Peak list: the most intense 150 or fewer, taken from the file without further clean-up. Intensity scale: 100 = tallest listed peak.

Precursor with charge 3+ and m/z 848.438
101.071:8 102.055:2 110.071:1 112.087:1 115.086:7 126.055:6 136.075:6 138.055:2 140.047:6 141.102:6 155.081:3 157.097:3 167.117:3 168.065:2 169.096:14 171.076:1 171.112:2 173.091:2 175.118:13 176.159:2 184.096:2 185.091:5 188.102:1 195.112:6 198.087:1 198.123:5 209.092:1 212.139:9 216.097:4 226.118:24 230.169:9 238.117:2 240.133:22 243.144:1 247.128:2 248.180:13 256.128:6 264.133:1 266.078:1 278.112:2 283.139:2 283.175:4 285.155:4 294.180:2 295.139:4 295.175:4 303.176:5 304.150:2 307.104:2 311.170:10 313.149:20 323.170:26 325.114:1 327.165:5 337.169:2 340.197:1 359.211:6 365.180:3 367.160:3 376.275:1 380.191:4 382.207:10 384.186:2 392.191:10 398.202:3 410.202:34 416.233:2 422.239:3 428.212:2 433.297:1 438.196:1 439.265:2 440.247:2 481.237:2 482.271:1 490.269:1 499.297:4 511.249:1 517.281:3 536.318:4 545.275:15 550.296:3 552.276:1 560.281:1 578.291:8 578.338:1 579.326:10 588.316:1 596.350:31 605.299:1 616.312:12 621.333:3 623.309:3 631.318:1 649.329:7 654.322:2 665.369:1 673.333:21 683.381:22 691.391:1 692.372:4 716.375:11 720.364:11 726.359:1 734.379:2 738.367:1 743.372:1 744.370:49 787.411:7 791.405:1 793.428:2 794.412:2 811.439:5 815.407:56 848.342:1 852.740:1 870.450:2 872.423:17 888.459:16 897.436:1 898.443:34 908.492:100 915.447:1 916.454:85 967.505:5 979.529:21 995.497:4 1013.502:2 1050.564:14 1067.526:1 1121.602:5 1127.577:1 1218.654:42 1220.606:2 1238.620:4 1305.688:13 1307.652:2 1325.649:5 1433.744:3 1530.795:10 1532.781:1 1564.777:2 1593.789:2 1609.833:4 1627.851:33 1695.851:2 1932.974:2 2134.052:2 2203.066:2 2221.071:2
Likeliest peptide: [TMT6plex]-EGEAGAATPPQSPAAAPQSPPVQR (0.99)
Modifications: a TMT 6/10/11-plex tag on the N-terminus | Calculated monoisotopic mass: 2542.2979 Da | Explained intensity: 80% | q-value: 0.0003 | From protein: Lethal giant larvae homologue 2 domain-containing protein (NEMVEDRAFT_v1g85009, A7RKR7) | Neutral mass: 2542.292 Da
Matched peaks: 908.492 [y8+]; 916.454 [b8+]; 815.407 [b7+]; 744.370 [b6+]; 1218.654 [y12+]; 898.443 [b8-H2O+]; 410.202 [internal PPQS]; 1627.851 [y16+]; 596.350 [y5+]; 323.170 [internal PPQ]; 226.118 [internal PQ]; 240.133 [internal PAA]; 683.381 [y6+]; 673.333 [b5+]; 979.529 [y9+]; 313.149 [internal PQS]; 888.459 [a8+]; 545.275 [b3+]; 1050.564 [y10+]; 169.096 [internal PA]; 1305.688 [y13+]; 175.118 [y1+]; 616.312 [b4+]; 716.375 [a6+]; 1530.795 [y15+]; 311.170 [internal PAAA]; 579.326 [y5-NH3+]; 230.169 [tag ion]; 101.071 [immonium Q]; 578.291 [internal PPQSPA]; 787.411 [a7+]; 141.102 [internal PA-CO]; 195.112 [internal PP]; 256.128 [internal SPA]; 359.211 [b1+]; 811.439 [y7+]; 198.123 [internal PQ-CO]; 303.176 [y2+]; 1325.649 [b12+]; 327.165 [internal SPAA]; 1121.602 [y11+]; 185.091 [internal SP]; 1238.620 [b11+]; 995.497 [b9-H2O+]; 295.139 [internal PQS-H2O]; 1609.833 [y16-H2O+]; 499.297 [y4+]; 216.097 [internal QS]; 155.081 [internal AT-H2O]; 167.117 [internal PP-CO]; 1433.744 [y14+]; 517.281 [a3+]; 422.239 [internal PPVQ]; 157.097 [internal SP-CO]; 1013.502 [b9+]; 416.233 [b2+]; 481.237 [internal PQSPA]; 1220.606 [b11-H2O+]; 173.091 [internal AT]; 238.117 [internal SPA-H2O]; 1564.777 [b15+]; 294.180 [internal PPV]; 793.428 [y7-H2O+]; 794.412 [y7-NH3+]; 384.186 [internal QSPA]; 102.055 [immonium E]; 552.276 [internal PQSPAA]; 490.269 [y9++]; 482.271 [y4-NH3+]; 665.369 [y6-H2O+]; 198.087 [internal QS-H2O]; 588.316 [a4+]; 112.087 [immonium R-NH3]; 188.102 [internal QS-CO]; 726.359 [b6-H2O+]

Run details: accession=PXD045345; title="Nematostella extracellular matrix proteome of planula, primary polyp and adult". Taxon: Nematostella vectensis. The proteins underwent trypsin digestion. What were the spectra measured on? Q Exactive.